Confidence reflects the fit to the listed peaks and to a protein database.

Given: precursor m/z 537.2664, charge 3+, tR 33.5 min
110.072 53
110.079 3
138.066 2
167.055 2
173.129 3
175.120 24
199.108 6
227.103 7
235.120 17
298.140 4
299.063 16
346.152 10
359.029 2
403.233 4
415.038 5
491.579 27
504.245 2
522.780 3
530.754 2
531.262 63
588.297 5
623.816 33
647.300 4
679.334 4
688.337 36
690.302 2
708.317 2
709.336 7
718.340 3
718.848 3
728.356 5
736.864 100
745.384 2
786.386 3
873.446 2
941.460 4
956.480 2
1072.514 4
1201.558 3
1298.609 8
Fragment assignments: 175.120 [y1] | 403.233 [y3] | 647.300 [y5] | 522.780 [y9^2+] | 588.297 [y10^2+] | 623.816 [y11^2+] | 688.337 [y12^2+] | 736.864 [y13^2+] | 491.579 [y13^3+] | 235.120 [b2] | 708.317 [b7] | 718.340 [b13^2+] | 956.480 [y8-NH3] | 679.334 [y12-H2O^2+] | 728.356 [y13-NH3^2+] | 346.152 [b3-H2O] | 690.302 [b7-H2O] | 530.754 [b10-H2O^2+] | 709.336 [b13-H2O^2+] | 531.262 [precursor-H2O^3+] | 199.108 [int(PE-CO)] | 227.103 [int(PE)] | 298.140 [int(PEA)] | 110.072 [immonium H]
Proposed peptides:
#1 HPEAMAAVRDEIDR [very strong]
Modifications: none
Chemical formula: C66H108N22O23S
Calculated monoisotopic mass: 1608.7678 Da
Precursor mass error: +5.9 ppm
Matched intensity: 87%
Cleavages seen: 9 of 13
Protein: Cytochrome P450 7B1 (CYP7B1, O75881)
Position in protein: 311-324
Protein's organism: Homo sapiens

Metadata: Organism(s): Homo sapiens. The peptides come from proteins digested with trypsin. The fragmentation method was HCD.